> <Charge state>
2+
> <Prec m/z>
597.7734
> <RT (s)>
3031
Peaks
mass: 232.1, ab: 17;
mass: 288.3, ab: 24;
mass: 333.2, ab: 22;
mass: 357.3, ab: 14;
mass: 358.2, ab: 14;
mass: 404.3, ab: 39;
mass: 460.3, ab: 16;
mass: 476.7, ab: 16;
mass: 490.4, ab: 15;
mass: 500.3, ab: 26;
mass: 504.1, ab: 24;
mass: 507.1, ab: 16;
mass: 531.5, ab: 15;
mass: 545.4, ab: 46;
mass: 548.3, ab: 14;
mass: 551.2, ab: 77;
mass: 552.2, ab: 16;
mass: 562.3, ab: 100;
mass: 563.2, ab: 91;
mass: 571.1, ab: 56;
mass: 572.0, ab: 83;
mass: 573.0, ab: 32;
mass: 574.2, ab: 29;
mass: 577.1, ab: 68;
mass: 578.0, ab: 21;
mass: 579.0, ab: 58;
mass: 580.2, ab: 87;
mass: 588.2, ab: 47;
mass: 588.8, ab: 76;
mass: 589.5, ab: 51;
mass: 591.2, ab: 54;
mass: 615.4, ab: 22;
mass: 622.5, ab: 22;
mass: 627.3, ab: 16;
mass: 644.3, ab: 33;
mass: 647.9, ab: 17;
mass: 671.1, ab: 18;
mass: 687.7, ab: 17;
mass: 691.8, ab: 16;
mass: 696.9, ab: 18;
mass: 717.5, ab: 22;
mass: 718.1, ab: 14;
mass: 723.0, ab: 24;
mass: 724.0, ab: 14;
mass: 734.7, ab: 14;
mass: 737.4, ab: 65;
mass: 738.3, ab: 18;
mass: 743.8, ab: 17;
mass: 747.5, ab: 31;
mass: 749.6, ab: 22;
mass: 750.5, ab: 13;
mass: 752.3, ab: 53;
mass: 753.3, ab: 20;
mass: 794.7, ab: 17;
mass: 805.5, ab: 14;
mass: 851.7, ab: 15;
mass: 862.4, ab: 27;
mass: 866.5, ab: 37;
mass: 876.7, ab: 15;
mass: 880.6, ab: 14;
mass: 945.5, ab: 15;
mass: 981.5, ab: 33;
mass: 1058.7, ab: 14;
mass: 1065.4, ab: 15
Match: VDNEDAFATGR (very strong)
Chemical formula: C49H75N15O20; Intensity explained: 25%; Measured neutral mass: 1193.532 Da; Order taken from the database: D2-N3, G10-R11
Identified fragments:
232.1,y(2)
333.2,y(3)
404.3,y(4)
551.2,y(5)
622.5,y(6)
737.4,y(7)
866.5,y(8)
548.3,y(10) 2+
644.3,b(6)
862.4,b(8)
627.3,b(6)-NH3
945.5,b(9)-H2O
588.8,p-H2O 2+
552.2,y(5) isotope
738.3,y(7) isotope

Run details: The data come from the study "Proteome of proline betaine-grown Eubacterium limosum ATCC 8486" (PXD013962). Organism(s): Eubacterium limosum. Experimental condition: strain: ATCC 8486; material: cells; medium: defined medium with 50 mM proline betaine; treatment: growth substrate proline betaine. Proteolysis: trypsin. What were the spectra measured on? Orbitrap Fusion. MS2 resolution: low (0.5 m/z tolerance).